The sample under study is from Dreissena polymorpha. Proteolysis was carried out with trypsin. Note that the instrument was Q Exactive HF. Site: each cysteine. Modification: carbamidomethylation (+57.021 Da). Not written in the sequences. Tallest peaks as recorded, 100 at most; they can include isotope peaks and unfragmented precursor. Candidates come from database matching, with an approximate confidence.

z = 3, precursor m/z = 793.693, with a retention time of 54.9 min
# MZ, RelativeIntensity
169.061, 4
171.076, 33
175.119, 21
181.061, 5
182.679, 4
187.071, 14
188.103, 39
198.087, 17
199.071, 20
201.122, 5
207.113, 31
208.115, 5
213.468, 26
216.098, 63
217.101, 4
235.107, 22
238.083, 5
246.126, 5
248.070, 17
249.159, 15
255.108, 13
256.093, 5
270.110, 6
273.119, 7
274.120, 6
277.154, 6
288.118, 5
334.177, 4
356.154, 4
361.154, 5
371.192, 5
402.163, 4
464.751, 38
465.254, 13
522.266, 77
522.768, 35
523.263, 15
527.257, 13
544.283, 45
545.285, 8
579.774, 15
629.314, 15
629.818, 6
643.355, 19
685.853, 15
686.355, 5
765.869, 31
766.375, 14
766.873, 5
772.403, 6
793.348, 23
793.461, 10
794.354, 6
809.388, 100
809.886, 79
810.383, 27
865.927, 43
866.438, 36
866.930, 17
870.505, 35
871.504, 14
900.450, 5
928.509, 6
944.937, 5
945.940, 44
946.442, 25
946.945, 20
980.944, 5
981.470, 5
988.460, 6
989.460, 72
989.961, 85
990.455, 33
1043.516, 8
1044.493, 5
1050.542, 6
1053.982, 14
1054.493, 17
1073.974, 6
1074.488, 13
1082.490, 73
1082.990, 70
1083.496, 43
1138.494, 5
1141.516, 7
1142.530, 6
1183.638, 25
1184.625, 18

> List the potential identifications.
NTGESCLSCIVDDREVPGNTR
Confidence: 99%

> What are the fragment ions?
| m/z | ion |
|---|---|
| 169.061 | int(GE-H2O) |
| 175.119 | y1 |
| 187.071 | int(GE) |
| 188.103 | a2 |
| 198.087 | b2-H2O |
| 199.071 | b2-NH3 |
| 201.122 | int(LS) |
| 216.098 | b2 |
| 217.101 | b2 isotope |
| 246.126 | int(CL-CO) |
| 248.070 | int(SC) |
| 255.108 | b3-H2O |
| 256.093 | b3-NH3 |
| 270.110 | int(TGE-H2O) |
| 273.119 | b3 |
| 274.120 | int(CL) |
| 288.118 | int(TGE) |
| 361.154 | int(SCL) |
| 402.163 | b4 |
| 464.751 | y8++ |
| 465.254 | y8++ isotope |
| 522.266 | y9++ |
| 522.768 | y9++ isotope |
| 527.257 | y5-NH3 |
| 544.283 | y5 |
| 545.285 | y5 isotope |
| 579.774 | y10++ |
| 629.314 | y11++ |
| 629.818 | y11++ isotope |
| 643.355 | y6 |
| 685.853 | y12++ |
| 686.355 | y12++ isotope |
| 765.869 | y13++ |
| 766.375 | y13++ isotope |
| 766.873 | y13++ 2nd isotope |
| 772.403 | y7 |
| 809.388 | y14++ |
| 809.886 | y14++ isotope |
| 810.383 | y14++ 2nd isotope |
| 865.927 | y15++ |
| 928.509 | y8 |
| 945.940 | y16++ |
| 946.442 | y16++ isotope |
| 946.945 | y16++ 2nd isotope |
| 980.944 | y17-NH3++ |
| 989.460 | y17++ |
| 989.961 | y17++ isotope |
| 990.455 | y17++ 2nd isotope |
| 1043.516 | y9 |
| 1053.982 | y18++ |
| 1054.493 | y18++ isotope |
| 1073.974 | y19-NH3++ |
| 1082.490 | y19++ |
| 1082.990 | y19++ isotope |
| 1083.496 | y19++ 2nd isotope |
| 1141.516 | y10-NH3 |

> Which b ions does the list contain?
b2, b3 and b4.

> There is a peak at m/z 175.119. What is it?
m/z 175.119 is due to y1, that is, the last residue (R), charge 1+.

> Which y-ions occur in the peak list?
y1, y5, y6, y7, y8, y9, y10, y11, y12, y13, y14, y15, y16, y17, y18 and y19.

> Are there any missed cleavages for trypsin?
1 skipped, after R14.